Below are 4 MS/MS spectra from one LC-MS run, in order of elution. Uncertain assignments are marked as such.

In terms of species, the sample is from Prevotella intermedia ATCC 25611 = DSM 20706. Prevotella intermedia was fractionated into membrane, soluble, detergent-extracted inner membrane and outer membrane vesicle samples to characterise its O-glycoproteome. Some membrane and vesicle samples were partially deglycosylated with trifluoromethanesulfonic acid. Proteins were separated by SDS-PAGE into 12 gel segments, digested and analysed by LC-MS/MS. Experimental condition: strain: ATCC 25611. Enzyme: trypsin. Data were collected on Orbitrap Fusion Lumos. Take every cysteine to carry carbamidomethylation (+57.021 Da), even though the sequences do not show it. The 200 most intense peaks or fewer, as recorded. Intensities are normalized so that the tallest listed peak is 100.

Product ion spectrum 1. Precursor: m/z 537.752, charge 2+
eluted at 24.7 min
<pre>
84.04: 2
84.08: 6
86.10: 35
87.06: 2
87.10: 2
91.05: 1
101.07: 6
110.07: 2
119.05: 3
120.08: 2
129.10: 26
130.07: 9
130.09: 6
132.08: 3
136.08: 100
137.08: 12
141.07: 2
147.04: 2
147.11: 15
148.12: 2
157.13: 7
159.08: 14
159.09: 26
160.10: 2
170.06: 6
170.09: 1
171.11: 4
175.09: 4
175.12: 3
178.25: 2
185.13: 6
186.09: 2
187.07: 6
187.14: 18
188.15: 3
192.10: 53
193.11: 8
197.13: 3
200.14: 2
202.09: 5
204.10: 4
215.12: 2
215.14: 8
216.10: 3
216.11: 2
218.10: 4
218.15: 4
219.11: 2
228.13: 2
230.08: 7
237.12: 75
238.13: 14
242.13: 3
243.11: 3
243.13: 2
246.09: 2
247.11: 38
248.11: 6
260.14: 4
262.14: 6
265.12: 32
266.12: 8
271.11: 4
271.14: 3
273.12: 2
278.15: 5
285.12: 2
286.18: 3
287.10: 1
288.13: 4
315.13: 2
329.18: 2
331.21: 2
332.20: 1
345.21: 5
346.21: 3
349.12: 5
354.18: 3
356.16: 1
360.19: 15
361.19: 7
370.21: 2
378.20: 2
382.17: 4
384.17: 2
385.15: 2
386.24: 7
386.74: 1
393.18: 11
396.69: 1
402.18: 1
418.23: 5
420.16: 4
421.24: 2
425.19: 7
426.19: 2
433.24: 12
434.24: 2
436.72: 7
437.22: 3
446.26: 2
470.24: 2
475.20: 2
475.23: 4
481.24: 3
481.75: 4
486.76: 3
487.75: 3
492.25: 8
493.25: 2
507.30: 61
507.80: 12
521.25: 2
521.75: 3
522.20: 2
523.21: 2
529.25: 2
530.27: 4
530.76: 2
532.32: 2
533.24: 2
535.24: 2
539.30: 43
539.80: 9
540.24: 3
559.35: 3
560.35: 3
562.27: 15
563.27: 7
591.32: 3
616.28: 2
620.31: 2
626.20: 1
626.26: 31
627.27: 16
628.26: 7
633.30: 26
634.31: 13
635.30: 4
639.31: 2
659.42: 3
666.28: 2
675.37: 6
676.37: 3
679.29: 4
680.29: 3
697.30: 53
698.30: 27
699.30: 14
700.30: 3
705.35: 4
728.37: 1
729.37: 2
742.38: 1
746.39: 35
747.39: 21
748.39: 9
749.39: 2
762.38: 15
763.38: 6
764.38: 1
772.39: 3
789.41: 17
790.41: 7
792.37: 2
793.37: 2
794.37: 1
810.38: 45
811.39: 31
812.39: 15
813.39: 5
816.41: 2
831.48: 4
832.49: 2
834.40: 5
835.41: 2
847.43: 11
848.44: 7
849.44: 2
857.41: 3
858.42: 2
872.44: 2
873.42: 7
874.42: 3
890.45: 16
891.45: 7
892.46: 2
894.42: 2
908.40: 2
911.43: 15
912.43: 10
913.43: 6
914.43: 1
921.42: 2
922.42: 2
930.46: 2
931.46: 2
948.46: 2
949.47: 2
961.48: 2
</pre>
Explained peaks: y(1) +K at 147.11 | y(2) +M at 278.15 | y(3) +M[Oxidation] at 425.19 | y(5) +SN at 626.26 | y(6) +A at 697.30 | y(7) +L at 810.38 | y(8) +T at 911.43 | b(2) +YT at 265.12 | b(3) +L at 378.20 | y(1)-H2O at 129.10 | y(1)-NH3 at 130.09 | y(3)-CH4SO at 361.19 | y(4)-CH4SO at 475.23 | y(4)-NH3 at 522.20 | y(6)-CH4SO at 633.30 | y(6)-H2O at 679.29 | y(7)-CH4SO at 746.39 | y(7)-H2O at 792.37 | y(7)-H2O²⁺ at 396.69 | y(8)-CH4SO at 847.43 | b(2)-H2O at 247.11 | b(3)-H2O at 360.19 | a(2) at 237.12 | int AS-H2O at 141.07 | int LA-CO at 157.13 | int AS at 159.08 | int LA at 185.13 | int TL-CO at 187.14 | int TL-H2O at 197.13 | int TL at 215.14 | int ASN at 273.12 | int TLA at 286.18 | int SNM[Oxidation] at 349.12 | int ASNM[Oxidation] at 420.16 | imm(K-NH3) at 84.08 | imm(L/I) at 86.10 | imm(N) at 87.06 | imm(Y) at 136.08 | imm(L/I) iso1 at 87.10 | imm(Y) iso1 at 137.08 | y(1) iso1 at 148.12 | int TL-CO iso1 at 188.15 | a(2) iso1 at 238.13 | b(2)-H2O iso1 at 248.11 | b(2) iso1 at 266.12 | y(3) iso1 at 426.19 | y(5) iso1 at 627.27 | y(6)-CH4SO iso1 at 634.31 | y(6)-CH4SO iso2 at 635.30 | y(6) iso1 at 698.30 | y(6) iso2 at 699.30 | y(6) iso3 at 700.30 | y(7)-CH4SO iso1 at 747.39 | y(7)-CH4SO iso2 at 748.39 | y(7)-CH4SO iso3 at 749.39 | y(7) iso1 at 811.39 | y(7) iso2 at 812.39 | y(7) iso3 at 813.39 | y(8)-CH4SO iso1 at 848.44 | y(8)-CH4SO iso2 at 849.44 | y(8) iso1 at 912.43 | y(8) iso2 at 913.43 | y(8) iso3 at 914.43
Hits: {"YTLASNM[Oxidation]MK": "very strong"}

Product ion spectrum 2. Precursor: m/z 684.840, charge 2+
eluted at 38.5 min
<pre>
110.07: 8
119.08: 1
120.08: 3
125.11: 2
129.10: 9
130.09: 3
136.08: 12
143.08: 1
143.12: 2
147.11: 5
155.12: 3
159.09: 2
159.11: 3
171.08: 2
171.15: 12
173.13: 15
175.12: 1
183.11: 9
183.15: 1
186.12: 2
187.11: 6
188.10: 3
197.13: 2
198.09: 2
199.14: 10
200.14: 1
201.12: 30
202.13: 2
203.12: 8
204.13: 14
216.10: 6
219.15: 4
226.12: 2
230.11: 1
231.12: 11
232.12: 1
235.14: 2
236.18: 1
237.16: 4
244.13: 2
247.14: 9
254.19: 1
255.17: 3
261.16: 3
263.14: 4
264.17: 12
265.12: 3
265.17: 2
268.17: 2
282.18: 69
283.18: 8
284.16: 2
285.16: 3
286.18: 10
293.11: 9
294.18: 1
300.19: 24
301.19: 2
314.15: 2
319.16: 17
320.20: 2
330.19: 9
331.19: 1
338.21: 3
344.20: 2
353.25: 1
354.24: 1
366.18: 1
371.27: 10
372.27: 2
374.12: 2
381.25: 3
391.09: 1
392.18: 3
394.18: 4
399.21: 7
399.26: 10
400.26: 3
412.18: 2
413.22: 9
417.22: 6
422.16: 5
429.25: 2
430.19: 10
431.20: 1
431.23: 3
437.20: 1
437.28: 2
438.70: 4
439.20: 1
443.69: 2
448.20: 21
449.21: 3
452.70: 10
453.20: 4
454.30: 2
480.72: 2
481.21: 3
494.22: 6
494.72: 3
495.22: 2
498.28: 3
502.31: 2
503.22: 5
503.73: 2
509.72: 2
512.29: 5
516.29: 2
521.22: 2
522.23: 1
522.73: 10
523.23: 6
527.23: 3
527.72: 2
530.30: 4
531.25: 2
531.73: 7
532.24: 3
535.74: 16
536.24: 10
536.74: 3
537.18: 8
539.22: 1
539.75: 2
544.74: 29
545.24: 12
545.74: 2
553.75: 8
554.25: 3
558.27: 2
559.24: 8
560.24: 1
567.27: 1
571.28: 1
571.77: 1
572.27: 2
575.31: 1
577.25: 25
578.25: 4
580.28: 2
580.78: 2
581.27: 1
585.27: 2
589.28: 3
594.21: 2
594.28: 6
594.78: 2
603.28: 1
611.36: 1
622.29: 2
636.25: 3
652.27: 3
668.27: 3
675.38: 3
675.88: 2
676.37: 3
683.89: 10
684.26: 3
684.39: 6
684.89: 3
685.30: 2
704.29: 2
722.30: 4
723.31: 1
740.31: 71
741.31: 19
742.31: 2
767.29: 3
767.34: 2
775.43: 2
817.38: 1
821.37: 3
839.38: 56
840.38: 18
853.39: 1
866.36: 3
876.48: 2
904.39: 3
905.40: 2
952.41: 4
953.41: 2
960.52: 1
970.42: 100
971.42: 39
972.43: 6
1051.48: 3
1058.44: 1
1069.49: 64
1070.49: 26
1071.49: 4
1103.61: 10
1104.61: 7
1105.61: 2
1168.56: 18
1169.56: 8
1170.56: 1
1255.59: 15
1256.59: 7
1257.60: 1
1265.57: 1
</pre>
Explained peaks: y(1) +K at 147.11 | y(2) +G at 204.13 | y(3) +D at 319.16 | y(4) +E at 448.20 | y(5) +E at 577.25 | y(6) +Y at 740.31 | y(7) +V at 839.38 | y(8) +M at 970.42 | y(9) +V at 1069.49 | y(10) +V at 1168.56 | y(11) +S at 1255.59 | b(2) +LS at 201.12 | b(3) +V at 300.19 | b(4) +V at 399.26 | b(5) +M at 530.30 | y(1)-H2O at 129.10 | y(1)-NH3 at 130.09 | y(2)-H2O at 186.12 | y(2)-NH3 at 187.11 | y(4)-H2O at 430.19 | y(5)-H2O at 559.24 | y(6)-H2O at 722.30 | y(7)-H2O at 821.37 | y(8)-H2O at 952.41 | y(9)-H2O at 1051.48 | b(2)-H2O at 183.11 | b(3)-H2O at 282.18 | b(4)-H2O at 381.25 | b(5)-H2O at 512.29 | b(6)-H2O at 611.36 | a(2) at 173.13 | a(4) at 371.27 | a(5) at 502.31 | int VV-CO at 171.15 | int VV at 199.14 | int VM-CO at 203.12 | int VM at 231.12 | int VY-CO at 235.14 | int VY at 263.14 | int YE-CO at 265.12 | int SVV-H2O at 268.17 | int SVV at 286.18 | int YE at 293.11 | int VVM at 330.19 | int EED at 374.12 | int VYE at 392.18 | int MVY at 394.18 | int SVVM at 417.22 | int YEE at 422.16 | int VVMV at 429.25 | int VYEE at 521.22 | int MVYE at 523.23 | int YEED at 537.18 | imm(Y) at 136.08 | b(2) iso1 at 202.13 | int VM iso1 at 232.12 | b(3)-H2O iso1 at 283.18 | b(3) iso1 at 301.19 | int VVM iso1 at 331.19 | a(4) iso1 at 372.27 | b(4) iso1 at 400.26 | y(4)-H2O iso1 at 431.20 | y(4) iso1 at 449.21 | y(5)-H2O iso1 at 560.24 | y(5) iso1 at 578.25 | y(6)-H2O iso1 at 723.31 | y(6) iso1 at 741.31 | y(6) iso2 at 742.31 | y(7) iso1 at 840.38 | y(8)-H2O iso1 at 953.41 | y(8) iso1 at 971.42 | y(8) iso2 at 972.43 | y(9) iso1 at 1070.49 | y(9) iso2 at 1071.49 | y(10) iso1 at 1169.56 | y(10) iso2 at 1170.56 | y(11) iso1 at 1256.59 | y(11) iso2 at 1257.60
Hits: {"LSVVMVYEEDGK": "very strong"}

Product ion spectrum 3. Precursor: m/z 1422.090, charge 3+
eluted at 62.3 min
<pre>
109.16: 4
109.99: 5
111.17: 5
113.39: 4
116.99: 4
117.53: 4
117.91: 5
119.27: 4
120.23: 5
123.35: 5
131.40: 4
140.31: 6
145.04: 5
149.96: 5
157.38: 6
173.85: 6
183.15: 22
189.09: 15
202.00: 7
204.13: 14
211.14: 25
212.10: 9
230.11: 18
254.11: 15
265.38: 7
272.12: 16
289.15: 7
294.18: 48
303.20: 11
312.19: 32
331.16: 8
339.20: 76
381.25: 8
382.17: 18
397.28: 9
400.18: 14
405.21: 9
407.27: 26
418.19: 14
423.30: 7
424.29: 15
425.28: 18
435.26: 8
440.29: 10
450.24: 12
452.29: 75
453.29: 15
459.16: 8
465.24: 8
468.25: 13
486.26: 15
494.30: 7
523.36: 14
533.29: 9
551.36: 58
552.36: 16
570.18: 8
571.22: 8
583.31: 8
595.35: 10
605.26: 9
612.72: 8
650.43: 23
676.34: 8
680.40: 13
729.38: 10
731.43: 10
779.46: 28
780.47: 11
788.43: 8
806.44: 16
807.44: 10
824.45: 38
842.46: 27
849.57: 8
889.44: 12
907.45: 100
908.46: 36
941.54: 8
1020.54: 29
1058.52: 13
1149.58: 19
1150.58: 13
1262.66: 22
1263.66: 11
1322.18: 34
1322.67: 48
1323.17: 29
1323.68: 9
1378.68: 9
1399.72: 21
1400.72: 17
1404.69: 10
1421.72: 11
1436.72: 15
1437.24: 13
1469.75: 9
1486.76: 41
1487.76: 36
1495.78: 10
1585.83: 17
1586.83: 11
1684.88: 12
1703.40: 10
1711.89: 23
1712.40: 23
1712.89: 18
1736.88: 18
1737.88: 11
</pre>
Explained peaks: y(2) +GK at 204.13 | y(3) +V at 303.20 | y(5) +TE at 533.29 | y(8) +PNY at 907.45 | y(9) +L at 1020.54 | y(10) +E at 1149.58 | y(11) +I at 1262.66 | y(12) +H at 1399.72 | y(13) +S at 1486.76 | y(14) +V at 1585.83 | y(15) +V at 1684.88 | y(25)²⁺ at 1322.18 | b(2) +ST at 189.09 | b(4) +TQ at 418.19 | b(7) +PLT at 729.38 | b(8) +L at 842.46 | y(8)-H2O at 889.44 | b(3)-H2O at 272.12 | b(4)-H2O at 400.18 | b(8)-H2O at 824.45 | int AGT-H2O at 212.10 | int AGT at 230.11 | int PLT-H2O at 294.18 | int PLT at 312.19 | int TTQ at 331.16 | int QPL at 339.20 | int PLTL at 425.28 | int QLVV at 440.29 | int LPLQ at 452.29 | int PLQLV at 551.36 | int PNYTE at 605.26 | int PLQLVV at 650.43 | int LPLQ iso1 at 453.29 | int PLQLV iso1 at 552.36 | y(8) iso1 at 908.46 | y(10) iso1 at 1150.58 | y(11) iso1 at 1263.66 | y(25)²⁺ iso1 at 1322.67 | y(25)²⁺ iso2 at 1323.17 | y(25)²⁺ iso3 at 1323.68 | y(12) iso1 at 1400.72 | y(13) iso1 at 1487.76 | y(14) iso1 at 1586.83
Hits: {"STTQPLTLPLQLVVEPAAGTTMSELVVSHIELPNYTEVGK selected as M+1": "strong"}

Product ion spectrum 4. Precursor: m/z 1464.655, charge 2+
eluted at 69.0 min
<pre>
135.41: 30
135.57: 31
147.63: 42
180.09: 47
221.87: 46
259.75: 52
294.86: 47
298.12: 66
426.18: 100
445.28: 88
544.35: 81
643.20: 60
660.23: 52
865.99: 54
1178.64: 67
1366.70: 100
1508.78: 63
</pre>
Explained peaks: y(4) at 445.28 | y(5) +V at 544.35 | y(10) at 1178.64 | y(12) +ST at 1366.70 | y(14) +AA at 1508.78
Hits: {"[Gln->pyro-Glu]-QLQM[Oxidation]CMQQNMQAASTFMQDLVLNAK": "very weak", "[Gln->pyro-Glu]-QLQMCM[Oxidation]QQNMQAASTFMQDLVLNAK": "very weak", "[Gln->pyro-Glu]-QLQMCMQQNM[Oxidation]QAASTFMQDLVLNAK": "very weak"}
Localization is not certain.